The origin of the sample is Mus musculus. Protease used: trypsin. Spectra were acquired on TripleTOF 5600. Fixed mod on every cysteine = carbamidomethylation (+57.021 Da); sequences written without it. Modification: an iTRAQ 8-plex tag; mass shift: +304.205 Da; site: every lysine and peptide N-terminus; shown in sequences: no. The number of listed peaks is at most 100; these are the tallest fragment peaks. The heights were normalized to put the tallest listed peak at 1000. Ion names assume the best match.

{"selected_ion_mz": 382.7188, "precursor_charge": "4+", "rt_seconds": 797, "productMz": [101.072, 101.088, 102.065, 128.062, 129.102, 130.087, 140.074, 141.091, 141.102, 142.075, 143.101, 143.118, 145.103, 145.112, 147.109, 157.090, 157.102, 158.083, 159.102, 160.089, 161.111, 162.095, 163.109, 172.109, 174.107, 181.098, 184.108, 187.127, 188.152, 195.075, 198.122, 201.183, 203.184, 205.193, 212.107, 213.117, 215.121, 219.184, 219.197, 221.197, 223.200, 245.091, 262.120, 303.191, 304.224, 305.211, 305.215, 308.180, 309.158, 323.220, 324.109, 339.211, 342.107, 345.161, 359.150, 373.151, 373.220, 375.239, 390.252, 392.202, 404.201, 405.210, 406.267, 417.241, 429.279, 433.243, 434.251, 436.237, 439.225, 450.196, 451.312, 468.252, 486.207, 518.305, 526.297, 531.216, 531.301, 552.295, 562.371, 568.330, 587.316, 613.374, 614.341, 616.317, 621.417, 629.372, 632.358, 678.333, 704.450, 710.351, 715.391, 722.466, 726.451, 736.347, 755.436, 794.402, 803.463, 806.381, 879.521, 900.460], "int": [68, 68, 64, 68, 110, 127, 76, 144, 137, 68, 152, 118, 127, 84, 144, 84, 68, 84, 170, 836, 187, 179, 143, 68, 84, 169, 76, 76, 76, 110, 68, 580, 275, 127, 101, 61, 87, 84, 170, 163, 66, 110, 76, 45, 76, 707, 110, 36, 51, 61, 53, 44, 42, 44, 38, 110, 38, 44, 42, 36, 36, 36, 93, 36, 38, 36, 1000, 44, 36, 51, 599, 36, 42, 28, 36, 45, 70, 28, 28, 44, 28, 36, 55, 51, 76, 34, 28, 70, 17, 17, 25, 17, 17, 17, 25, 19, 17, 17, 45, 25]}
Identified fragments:
451.31,y1+ +K
621.42,y3+ +GI
722.47,y4+ +T
434.25,b1+ +E
531.30,b2+ +P
678.33,b3+ +M(ox)
806.38,b4+ +Q
704.45,y4-H2O+
614.34,b3-CH4SO+
900.46,b6-CH4SO+
305.21,whole tag
Match: EPM(ox)QTGIK
Confidence: 75%
Could also be: EPM(ox)QTGLK 25%
Precursor neutral mass: 1526.846 Da